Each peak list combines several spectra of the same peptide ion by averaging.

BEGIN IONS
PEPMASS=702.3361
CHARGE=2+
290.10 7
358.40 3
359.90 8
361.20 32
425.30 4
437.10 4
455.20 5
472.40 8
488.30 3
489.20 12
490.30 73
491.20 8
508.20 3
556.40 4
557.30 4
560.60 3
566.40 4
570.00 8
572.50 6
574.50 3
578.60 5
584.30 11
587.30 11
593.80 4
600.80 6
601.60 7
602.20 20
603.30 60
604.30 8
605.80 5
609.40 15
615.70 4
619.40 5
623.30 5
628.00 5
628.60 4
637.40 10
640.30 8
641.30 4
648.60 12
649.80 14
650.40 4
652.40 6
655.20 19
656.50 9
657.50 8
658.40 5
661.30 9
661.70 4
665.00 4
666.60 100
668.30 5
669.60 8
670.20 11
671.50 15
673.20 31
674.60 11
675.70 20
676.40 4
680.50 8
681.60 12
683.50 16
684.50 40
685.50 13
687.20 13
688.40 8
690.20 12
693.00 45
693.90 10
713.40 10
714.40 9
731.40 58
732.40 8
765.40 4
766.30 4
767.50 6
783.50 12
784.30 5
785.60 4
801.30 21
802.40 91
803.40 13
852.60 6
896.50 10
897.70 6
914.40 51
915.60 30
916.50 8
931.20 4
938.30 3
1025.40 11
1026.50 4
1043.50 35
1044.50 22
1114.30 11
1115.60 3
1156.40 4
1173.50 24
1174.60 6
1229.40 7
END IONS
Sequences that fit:
1. TEEELAQIEADR: almost certain
Mods: none
Molecular formula: C57H94N16O25
Theoretical neutral mass: 1402.6576 Da
Share of listed intensity explained: 50%
Bond coverage: 9 of 11
Organism: Schizosaccharomyces pombe
What each peak is: y2 = 290.10 | y3 = 361.20 | y4 = 490.30 | y5 = 603.30 | y6 = 731.40 | y7 = 802.40 | y9 = 1044.50 | y10 = 1173.50 | y10^2+ = 587.30 | b4 = 489.20 | b5 = 602.20 | b6 = 673.20 | b7 = 801.30 | b8 = 914.40 | b9 = 1043.50 | b5-H2O = 584.30 | b6-H2O = 655.20 | b8-H2O = 896.50 | b9-H2O = 1025.40 | precursor-H2O^2+ = 693.00 | y4 isotope = 491.20 | y5 isotope = 604.30 | y6 isotope = 732.40 | y7 isotope = 803.40 | y10 isotope = 1174.60

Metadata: Taxon: Schizosaccharomyces pombe. Fragmentation by CID. Fragment tolerance: 0.5 m/z.